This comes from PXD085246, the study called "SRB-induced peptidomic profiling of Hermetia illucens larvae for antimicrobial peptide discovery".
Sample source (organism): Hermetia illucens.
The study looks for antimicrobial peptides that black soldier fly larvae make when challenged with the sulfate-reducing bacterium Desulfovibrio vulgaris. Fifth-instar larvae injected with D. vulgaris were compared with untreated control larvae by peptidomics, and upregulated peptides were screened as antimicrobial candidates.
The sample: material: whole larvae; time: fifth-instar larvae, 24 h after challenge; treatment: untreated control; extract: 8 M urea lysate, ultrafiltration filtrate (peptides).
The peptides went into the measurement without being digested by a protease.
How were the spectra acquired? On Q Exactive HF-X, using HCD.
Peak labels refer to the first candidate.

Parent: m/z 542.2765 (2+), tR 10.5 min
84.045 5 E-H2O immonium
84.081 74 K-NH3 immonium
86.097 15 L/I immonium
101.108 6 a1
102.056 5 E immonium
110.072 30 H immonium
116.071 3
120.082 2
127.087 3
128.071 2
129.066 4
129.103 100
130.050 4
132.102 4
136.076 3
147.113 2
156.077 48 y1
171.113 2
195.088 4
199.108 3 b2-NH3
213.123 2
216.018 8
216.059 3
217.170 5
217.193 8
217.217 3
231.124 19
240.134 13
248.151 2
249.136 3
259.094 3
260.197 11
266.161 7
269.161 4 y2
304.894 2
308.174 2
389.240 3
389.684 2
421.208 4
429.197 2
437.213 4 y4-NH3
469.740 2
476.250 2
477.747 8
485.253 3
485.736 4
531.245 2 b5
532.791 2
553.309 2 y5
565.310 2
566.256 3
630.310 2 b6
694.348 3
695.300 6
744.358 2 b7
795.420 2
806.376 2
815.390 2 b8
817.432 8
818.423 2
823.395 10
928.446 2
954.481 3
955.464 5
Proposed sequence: KSEADVNAIH
Match confidence: 99%
Modified residues: none; Chemical formula: C45H74N14O17; Bonds covered: 5 of 9; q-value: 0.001; Observed mass: 1082.538 Da; Order taken from the database: K1-D5